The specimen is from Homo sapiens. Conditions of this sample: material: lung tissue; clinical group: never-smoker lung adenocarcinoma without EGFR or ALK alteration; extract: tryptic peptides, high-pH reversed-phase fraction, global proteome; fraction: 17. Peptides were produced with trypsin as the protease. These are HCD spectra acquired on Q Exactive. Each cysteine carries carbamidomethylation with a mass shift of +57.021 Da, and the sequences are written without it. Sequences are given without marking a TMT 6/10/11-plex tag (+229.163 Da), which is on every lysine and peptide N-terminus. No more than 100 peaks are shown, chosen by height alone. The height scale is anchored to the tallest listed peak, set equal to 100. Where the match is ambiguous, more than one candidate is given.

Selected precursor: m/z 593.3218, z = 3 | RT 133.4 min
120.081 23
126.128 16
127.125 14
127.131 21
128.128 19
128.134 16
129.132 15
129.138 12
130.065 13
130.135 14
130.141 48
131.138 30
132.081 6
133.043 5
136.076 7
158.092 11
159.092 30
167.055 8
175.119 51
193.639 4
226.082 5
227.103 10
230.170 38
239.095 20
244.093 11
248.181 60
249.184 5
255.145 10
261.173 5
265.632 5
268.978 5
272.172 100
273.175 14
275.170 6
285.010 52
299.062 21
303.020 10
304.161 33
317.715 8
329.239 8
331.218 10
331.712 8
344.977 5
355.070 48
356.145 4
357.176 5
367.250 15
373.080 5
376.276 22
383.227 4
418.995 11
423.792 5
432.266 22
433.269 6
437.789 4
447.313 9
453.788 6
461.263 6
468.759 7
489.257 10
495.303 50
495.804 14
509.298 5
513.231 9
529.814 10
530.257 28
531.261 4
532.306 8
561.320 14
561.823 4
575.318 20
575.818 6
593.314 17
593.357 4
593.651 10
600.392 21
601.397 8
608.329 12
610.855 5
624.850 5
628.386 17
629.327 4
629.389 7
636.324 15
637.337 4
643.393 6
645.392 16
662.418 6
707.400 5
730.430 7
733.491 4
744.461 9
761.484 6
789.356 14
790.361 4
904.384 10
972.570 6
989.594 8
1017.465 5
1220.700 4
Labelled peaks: reporter ion (126.128), reporter ion (127.125), reporter ion (127.131), reporter ion (128.128), reporter ion (128.134), reporter ion (129.132), reporter ion (129.138), reporter ion (130.135), reporter ion (130.141), reporter ion (131.138), immonium C(cam) (133.043), immonium Y (136.076), y1-NH3 (158.092), y1 (175.119), b1(2+) (193.639), cleaved tag (230.170), y4(2+) (265.632), b2(2+) (275.170), y2 (304.161), b3(2+) (331.712), internal-PEE (356.145), b5(2+) (437.789), b6(2+) (495.303), b6(2+)+i (495.804), y4-NH3 (513.231), y4 (530.257), y4+i (531.261), b2-NH3 (532.306), b7(2+) (575.318), b7(2+)+i (575.818), b8(2+) (624.850), y5 (629.327), b3-NH3 (645.392), b3 (662.418), a4 (733.491), b4-NH3 (744.461), b4 (761.484), y6 (789.356), y6+i (790.361), y7 (904.384), b6-NH3 (972.570), b6 (989.594), y8 (1017.465)
Best match: RYLVLDCVPEER, high
Chemical formula: C75[13C]4H129N20[15N]O23S; Theoretical neutral mass: 1776.9395 Da; Error: +2.3 ppm; Share of listed intensity explained: 44%; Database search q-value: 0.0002; Protein's organism: Homo sapiens; Measured neutral mass: 1776.944 Da